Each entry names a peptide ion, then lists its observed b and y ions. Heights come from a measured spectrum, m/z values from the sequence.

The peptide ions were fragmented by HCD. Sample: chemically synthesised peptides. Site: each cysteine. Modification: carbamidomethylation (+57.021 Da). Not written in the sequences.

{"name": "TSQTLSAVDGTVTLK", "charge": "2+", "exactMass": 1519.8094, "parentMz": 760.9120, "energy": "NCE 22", "peaks": [[147.113, 40, "y1"], [189.087, 20, "b2"], [260.197, 30, "y2"], [317.146, 70, "b3"], [361.245, 100, "y3"], [418.193, 170, "b4"], [460.313, 30, "y4"], [531.277, 240, "b5"], [561.361, 10, "y5"], [618.309, 50, "b6"], [666.872, 230, "y13²⁺"], [689.346, 70, "b7"], [710.388, 30, "y14²⁺"], [733.409, 280, "y7"], [788.415, 80, "b8"], [832.477, 320, "y8"], [903.515, 320, "y9"], [990.547, 999, "y10"], [1061.511, 10, "b11"], [1103.631, 250, "y11"], [1160.579, 10, "b12"], [1204.678, 240, "y12"], [1332.737, 20, "y13"]]}

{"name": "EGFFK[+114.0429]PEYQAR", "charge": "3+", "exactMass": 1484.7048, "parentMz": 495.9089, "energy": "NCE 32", "peaks": [[175.119, 70, "y1"], [187.071, 50, "b2"], [246.156, 70, "y2"], [269.143, 20, "y4²⁺"], [334.140, 50, "b3"], [374.215, 150, "y3"], [382.190, 290, "y6²⁺"], [481.208, 10, "b4"], [503.259, 120, "y7²⁺"], [537.278, 539, "y4"], [576.793, 10, "y8²⁺"], [666.321, 310, "y5"], [723.346, 20, "b5"], [763.373, 999, "y6"], [1005.511, 10, "y7"]]}

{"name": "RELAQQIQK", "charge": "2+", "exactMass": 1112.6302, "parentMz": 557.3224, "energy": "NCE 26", "peaks": [[147.113, 260, "y1"], [275.171, 380, "y2"], [299.669, 140, "b5²⁺"], [363.698, 320, "b6²⁺"], [388.255, 120, "y3"], [420.240, 190, "b7²⁺"], [470.272, 70, "b4"], [516.314, 110, "y4"], [598.331, 260, "b5"], [715.410, 90, "y6"], [726.389, 679, "b6"], [839.473, 999, "b7"], [967.532, 629, "b8"]]}

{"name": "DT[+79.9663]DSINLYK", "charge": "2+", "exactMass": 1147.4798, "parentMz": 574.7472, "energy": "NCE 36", "peaks": [[147.113, 819, "y1"], [297.048, 50, "b2"], [310.176, 999, "y2"], [423.260, 270, "y3"], [537.303, 729, "y4"], [650.387, 350, "y5"], [737.419, 559, "y6"], [852.446, 280, "y7"]]}

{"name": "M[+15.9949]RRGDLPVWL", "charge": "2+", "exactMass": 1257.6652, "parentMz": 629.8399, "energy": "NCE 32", "peaks": [[132.102, 130, "y1"], [316.650, 609, "b5²⁺"], [318.181, 999, "y2"], [373.192, 180, "b6²⁺"], [421.719, 180, "b7²⁺"], [460.245, 240, "b3"], [471.253, 559, "b8²⁺"], [514.302, 450, "y4"], [556.322, 200, "y9²⁺"], [564.293, 480, "b9²⁺"], [627.386, 639, "y5"], [632.293, 430, "b5"], [745.377, 140, "b6"], [941.499, 170, "b8"]]}

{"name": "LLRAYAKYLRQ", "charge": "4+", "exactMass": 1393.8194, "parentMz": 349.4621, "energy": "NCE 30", "peaks": [[147.076, 80, "y1"], [192.142, 10, "b3²⁺"], [290.166, 40, "y4²⁺"], [303.178, 170, "y2"], [354.214, 60, "y5²⁺"], [383.277, 20, "b3"], [389.732, 20, "y6²⁺"], [390.224, 70, "y9³⁺"], [416.262, 549, "y3"], [427.919, 410, "y10³⁺"], [506.782, 20, "y8²⁺"], [579.325, 999, "y4"], [584.833, 10, "y9²⁺"], [617.377, 20, "b5"], [707.420, 120, "y5"], [778.457, 40, "y6"]]}

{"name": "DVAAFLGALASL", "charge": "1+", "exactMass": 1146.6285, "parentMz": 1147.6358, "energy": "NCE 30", "peaks": [[215.103, 100, "b2"], [219.134, 30, "y2"], [286.140, 430, "b3"], [357.177, 999, "b4"], [504.245, 729, "b5"], [617.329, 310, "b6"], [674.351, 509, "b7"], [745.388, 909, "b8"], [858.472, 210, "b9"], [929.509, 50, "b10"]]}